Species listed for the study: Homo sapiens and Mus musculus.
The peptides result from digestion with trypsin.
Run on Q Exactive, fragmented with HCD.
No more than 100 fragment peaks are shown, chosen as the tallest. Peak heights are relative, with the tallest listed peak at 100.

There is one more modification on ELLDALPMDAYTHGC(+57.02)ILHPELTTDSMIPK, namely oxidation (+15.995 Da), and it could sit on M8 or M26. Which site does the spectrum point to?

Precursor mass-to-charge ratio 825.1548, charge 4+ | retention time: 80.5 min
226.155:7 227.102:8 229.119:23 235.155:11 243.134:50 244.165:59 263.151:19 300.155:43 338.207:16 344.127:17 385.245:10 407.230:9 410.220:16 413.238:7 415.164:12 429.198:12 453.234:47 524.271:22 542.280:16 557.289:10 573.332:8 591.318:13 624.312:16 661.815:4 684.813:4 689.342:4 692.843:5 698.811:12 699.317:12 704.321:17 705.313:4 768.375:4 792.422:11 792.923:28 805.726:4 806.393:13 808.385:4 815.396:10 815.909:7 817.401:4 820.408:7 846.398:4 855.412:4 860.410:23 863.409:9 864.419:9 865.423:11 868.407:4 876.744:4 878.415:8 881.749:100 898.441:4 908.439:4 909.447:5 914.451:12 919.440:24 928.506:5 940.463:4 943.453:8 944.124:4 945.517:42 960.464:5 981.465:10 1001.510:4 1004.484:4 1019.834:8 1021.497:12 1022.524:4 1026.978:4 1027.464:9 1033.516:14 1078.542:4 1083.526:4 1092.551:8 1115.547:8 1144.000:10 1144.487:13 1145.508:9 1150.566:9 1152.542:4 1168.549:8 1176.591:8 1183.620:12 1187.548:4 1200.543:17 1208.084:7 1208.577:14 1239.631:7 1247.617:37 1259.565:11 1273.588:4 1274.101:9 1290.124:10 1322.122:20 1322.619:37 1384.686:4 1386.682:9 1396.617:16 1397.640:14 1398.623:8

There is a fit between y11++ at 624.312, y11 at 1247.617 and b25++ at 1397.640 and M26, and none between y11++ at 624.312, y11 at 1247.617 and b25++ at 1397.640 and M8. The peptide is ELLDALPMDAYTHGC(+57.02)ILHPELTTDSM(+15.99)IPK; the site is M26.

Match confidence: 0.99
Peaks accounted for: 881.749 (y23+++); 244.165 (y2); 243.134 (b2); 453.234 (b4-H2O); 300.155 (LDA internal); 1247.617 (y11); 1322.619 (y23++ iso1); 919.440 (y24+++); 524.271 (b5-H2O); 1322.122 (y23++); 344.127 (PMD internal); 338.207 (b3-H2O); 624.312 (y11++); 542.280 (b5); 1397.640 (b25++); 1208.577 (y21++ iso1); 1033.516 (y18++); 591.318 (y5); 914.451 (y16++); 415.164 (PMDA internal); 1183.620 (y11-CH4SO); 1290.124 (y23-CH4SO++); 981.465 (y26+++); 1150.566 (y10); 226.155 (y2-H2O); 1208.084 (y21++); 413.238 (LLDA internal); 909.447 (y8 iso1); 692.843 (y12++); 1384.686 (y12); 1001.510 (y18-CH4SO++); 1004.484 (y9-NH3); 805.726 (y21+++); 908.439 (y8); 1273.588 (y22++); 689.342 (y18+++)